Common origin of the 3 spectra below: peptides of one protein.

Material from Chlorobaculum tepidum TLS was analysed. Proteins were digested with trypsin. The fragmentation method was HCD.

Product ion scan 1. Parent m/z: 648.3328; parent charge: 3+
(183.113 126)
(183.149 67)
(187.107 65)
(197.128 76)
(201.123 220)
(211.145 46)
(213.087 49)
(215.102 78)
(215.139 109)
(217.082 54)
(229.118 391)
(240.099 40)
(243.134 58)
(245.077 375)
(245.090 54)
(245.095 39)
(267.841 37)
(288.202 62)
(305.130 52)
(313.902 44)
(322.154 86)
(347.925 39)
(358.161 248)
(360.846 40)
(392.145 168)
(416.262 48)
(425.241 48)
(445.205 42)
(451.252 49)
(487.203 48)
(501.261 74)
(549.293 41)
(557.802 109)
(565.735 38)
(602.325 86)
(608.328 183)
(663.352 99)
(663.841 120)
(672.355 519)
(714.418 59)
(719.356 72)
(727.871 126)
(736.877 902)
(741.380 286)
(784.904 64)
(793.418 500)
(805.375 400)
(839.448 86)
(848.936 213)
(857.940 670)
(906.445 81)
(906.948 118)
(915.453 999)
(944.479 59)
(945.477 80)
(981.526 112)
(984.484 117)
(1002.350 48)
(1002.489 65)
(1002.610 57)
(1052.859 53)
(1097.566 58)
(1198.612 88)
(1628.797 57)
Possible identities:
* IDELEQTINERGEQIR 99%
Labelled peaks: 197.128 -> int(TI-H2O) | 201.123 -> a2+ | 215.139 -> int(TI) | 217.082 -> int(DE-CO) | 229.118 -> b2+ | 243.134 -> int(EL) | 245.077 -> int(DE) | 288.202 -> y2+ | 358.161 -> b3+ | 416.262 -> y3+ | 487.203 -> int(DELE) | 501.261 -> y8++ | 549.293 -> y9-NH3++ | 557.802 -> y9++ | 602.325 -> y5+ | 608.328 -> y10++ | 663.352 -> y11-H2O++ | 663.841 -> y11-NH3++ | 672.355 -> y11++ | 727.871 -> y12-H2O++ | 736.877 -> y12++ | 784.904 -> y13-NH3++ | 793.418 -> y13++ | 848.936 -> y14-H2O++ | 857.940 -> y14++ | 906.445 -> y15-H2O++ | 906.948 -> y15-NH3++ | 915.453 -> y15++ | 984.484 -> y8-NH3+ | 1097.566 -> y9-NH3+ | 1198.612 -> y10-NH3+

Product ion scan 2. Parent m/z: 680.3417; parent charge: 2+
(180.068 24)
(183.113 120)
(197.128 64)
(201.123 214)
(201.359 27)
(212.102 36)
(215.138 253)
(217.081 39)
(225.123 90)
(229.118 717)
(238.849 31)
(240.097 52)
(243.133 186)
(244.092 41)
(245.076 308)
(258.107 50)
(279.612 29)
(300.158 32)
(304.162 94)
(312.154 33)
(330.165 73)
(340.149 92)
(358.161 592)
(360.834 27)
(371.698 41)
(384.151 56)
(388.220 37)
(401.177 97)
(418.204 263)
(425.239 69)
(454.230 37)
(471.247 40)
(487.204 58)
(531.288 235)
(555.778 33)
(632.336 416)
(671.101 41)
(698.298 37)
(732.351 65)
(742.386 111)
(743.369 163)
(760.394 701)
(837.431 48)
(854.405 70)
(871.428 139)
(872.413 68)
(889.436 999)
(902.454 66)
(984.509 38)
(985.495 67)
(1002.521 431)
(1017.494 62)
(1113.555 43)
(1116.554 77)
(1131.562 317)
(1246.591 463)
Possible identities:
* IDELEQTINER 99%
Labelled peaks: 197.128 -> int(TI-H2O) | 201.123 -> a2+ | 215.138 -> int(TI) | 217.081 -> int(DE-CO) | 225.123 -> int(EL-H2O) | 229.118 -> b2+ | 240.097 -> int(EQ-H2O) | 243.133 -> int(EL) | 244.092 -> int(NE) | 245.076 -> int(DE) | 258.107 -> int(EQ) | 304.162 -> y2+ | 330.165 -> a3+ | 340.149 -> b3-H2O+ | 358.161 -> b3+ | 371.698 -> y6-H2O++ | 401.177 -> y3-NH3+ | 418.204 -> y3+ | 471.247 -> b4+ | 487.204 -> int(DELE) | 531.288 -> y4+ | 632.336 -> y5+ | 742.386 -> y6-H2O+ | 743.369 -> y6-NH3+ | 760.394 -> y6+ | 871.428 -> y7-H2O+ | 872.413 -> y7-NH3+ | 889.436 -> y7+ | 984.509 -> y8-H2O+ | 985.495 -> y8-NH3+ | 1002.521 -> y8+ | 1113.555 -> y9-H2O+ | 1131.562 -> y9+ | 1246.591 -> y10+

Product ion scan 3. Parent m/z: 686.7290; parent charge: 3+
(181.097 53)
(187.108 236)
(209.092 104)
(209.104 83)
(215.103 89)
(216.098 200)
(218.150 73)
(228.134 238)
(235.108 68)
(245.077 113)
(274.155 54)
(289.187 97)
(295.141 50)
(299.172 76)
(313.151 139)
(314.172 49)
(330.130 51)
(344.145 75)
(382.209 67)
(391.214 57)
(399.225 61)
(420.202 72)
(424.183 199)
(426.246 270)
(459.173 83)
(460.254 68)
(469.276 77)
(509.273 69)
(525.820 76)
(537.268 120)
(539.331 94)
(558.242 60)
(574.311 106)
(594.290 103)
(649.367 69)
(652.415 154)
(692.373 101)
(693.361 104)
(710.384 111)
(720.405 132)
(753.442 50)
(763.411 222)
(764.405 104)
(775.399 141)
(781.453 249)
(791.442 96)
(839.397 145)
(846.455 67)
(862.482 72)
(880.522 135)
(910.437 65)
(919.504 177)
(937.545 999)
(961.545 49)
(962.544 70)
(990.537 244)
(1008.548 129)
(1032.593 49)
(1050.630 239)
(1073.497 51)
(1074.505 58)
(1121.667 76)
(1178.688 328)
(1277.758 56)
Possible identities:
* QPSQIGVAVGAIGVELLHAAK 99%
Labelled peaks: 209.092 -> b2-NH3+ | 209.104 -> int(HA) | 216.098 -> int(SQ) | 218.150 -> y2+ | 228.134 -> int(GVA) | 289.187 -> y3+ | 295.141 -> b3-H2O+ | 299.172 -> int(QIG) | 313.151 -> b3+ | 399.225 -> int(IGVE) | 424.183 -> b4-NH3+ | 426.246 -> y4+ | 469.276 -> y9++ | 525.820 -> y10++ | 537.268 -> b5-NH3+ | 539.331 -> y5+ | 594.290 -> b6-NH3+ | 652.415 -> y6+ | 692.373 -> b7-H2O+ | 693.361 -> b7-NH3+ | 710.384 -> b7+ | 763.411 -> b8-H2O+ | 781.453 -> y7+ | 862.482 -> b9-H2O+ | 880.522 -> y8+ | 919.504 -> b10-H2O+ | 937.545 -> y9+ | 990.537 -> b11-H2O+ | 1008.548 -> b11+ | 1050.630 -> y10+ | 1121.667 -> y11+ | 1178.688 -> y12+ | 1277.758 -> y13+
Likely also present: DVDEVIAEIYAPM(ox)ETFAK, charge 3, m/z 686.33; its peaks: 215.103 -> b2+ | 330.130 -> b3+ | 459.173 -> b4+ | 558.242 -> b5+ | 839.397 -> y7+ | 910.437 -> y8+ | 1073.497 -> y9+

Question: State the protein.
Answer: DUF3618 domain-containing protein (CT1769, Q8KBL7).

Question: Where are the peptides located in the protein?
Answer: IDELEQTINER (15-25), IDELEQTINERGEQIR (15-30), QPSQIGVAVGAIGVELLHAAK (103-123).

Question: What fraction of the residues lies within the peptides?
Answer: 37 out of 139 residues (27%).